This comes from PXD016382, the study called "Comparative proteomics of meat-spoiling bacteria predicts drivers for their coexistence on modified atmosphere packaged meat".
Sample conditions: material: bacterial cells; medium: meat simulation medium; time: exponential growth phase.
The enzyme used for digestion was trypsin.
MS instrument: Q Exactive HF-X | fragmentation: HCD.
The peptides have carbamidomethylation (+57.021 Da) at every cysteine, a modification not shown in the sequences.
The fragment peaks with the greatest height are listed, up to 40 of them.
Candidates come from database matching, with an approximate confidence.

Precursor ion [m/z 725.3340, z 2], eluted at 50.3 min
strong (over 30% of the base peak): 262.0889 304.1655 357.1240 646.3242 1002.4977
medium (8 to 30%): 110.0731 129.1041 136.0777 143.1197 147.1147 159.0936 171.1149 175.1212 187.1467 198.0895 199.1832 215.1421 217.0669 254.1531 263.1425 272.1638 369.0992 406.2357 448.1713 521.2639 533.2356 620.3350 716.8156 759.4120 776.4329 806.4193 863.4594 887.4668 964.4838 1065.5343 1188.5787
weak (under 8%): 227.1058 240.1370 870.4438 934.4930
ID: M[Oxidation]NWDQLLNDER
How sure: confident
Alternatives: none found
Modifications: oxidation on M1 | Calculated monoisotopic mass: 1448.6354 Da | Precursor mass error: +12.4 ppm | Backbone bonds with an ion: 8 of 10 | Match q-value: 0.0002 | Protein: Deoxyguanosinetriphosphate triphosphohydrolase (RAK27_15375, A0AAW9K611) | Residues: 1-11 | Organism: Carnobacterium maltaromaticum | Order not shown by the fragments: M1-N2, N8-D9
Peak assignments: 159.0936 is W immonium; 175.1212 is y1; 198.0895 is b2-64; 262.0889 is b2; 304.1655 is y2; 448.1713 is b3; 533.2356 is y4; 646.3242 is y5; 716.8156 is parent-17(2+); 759.4120 is y6; 870.4438 is y7-17; 887.4668 is y7; 1002.4977 is y8; 1188.5787 is y9
Likely co-fragmented peptide: GITITSAATTAEWK, 2+, precursor 725.39. Ions: 147.1147 is y1; 171.1149 is b2; 272.1638 is b3; 806.4193 is y7; 964.4838 is y9; 1065.5343 is y10